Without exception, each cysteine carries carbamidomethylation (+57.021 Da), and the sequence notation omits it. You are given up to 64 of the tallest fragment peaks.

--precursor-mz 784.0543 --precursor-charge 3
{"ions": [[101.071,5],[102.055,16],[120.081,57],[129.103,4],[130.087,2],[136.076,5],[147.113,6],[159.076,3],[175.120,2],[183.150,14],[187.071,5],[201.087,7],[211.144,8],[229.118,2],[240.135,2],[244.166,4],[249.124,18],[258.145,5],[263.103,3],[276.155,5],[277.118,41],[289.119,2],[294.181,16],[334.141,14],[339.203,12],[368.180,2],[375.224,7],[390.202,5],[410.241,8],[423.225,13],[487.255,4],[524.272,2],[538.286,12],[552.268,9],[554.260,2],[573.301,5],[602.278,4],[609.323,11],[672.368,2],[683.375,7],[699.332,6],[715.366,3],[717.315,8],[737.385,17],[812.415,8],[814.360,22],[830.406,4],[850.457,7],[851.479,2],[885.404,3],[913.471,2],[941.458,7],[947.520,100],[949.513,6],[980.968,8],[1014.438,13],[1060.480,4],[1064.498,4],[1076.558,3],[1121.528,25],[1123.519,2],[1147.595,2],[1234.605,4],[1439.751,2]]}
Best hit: FELPPVEEFDAEPLQAYVEK
Match probability: 0.99
PTMs: none
Bond coverage: 16 of 19
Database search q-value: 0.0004
Precursor neutral mass: 2349.141 Da
Residues the ladder does not order: F1-E2, P5-V6, F9-D10
Fragment annotation: {"147.113": "y1", "276.155": "y2", "375.224": "y3", "538.286": "y4", "609.323": "y5", "737.385": "y6", "850.457": "y7", "947.520": "y8", "1076.558": "y9", "1147.595": "y10", "980.968": "y17++", "277.118": "b2", "390.202": "b3", "487.255": "b4", "683.375": "b6", "812.415": "b7", "941.458": "b8", "129.103": "y1-H2O", "130.087": "y1-NH3", "258.145": "y2-H2O", "249.124": "a2", "913.471": "a8", "159.076": "DA-CO internal", "183.150": "LP-CO internal", "187.071": "DA internal", "201.087": "AE internal", "211.144": "LP internal", "229.118": "VE internal", "263.103": "FD internal", "294.181": "PPV internal", "334.141": "FDA internal", "339.203": "PLQ internal", "410.241": "PLQA internal", "423.225": "PPVE internal", "552.268": "PPVEE internal", "573.301": "PLQAY internal", "602.278": "PVEEF internal", "672.368": "PLQAYV internal", "699.332": "PPVEEF internal", "101.071": "Imm-Q", "102.055": "Imm-E", "120.081": "Imm-F", "136.076": "Imm-Y"}

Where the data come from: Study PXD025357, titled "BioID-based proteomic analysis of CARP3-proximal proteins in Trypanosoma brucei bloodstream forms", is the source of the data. Sample: Trypanosoma brucei. Sample details: material: cells; time: bloodstream form. Protein cleavage by trypsin. The measurements were made on Q Exactive. Fragments with a clear isotope pattern were recalculated as singly charged ions.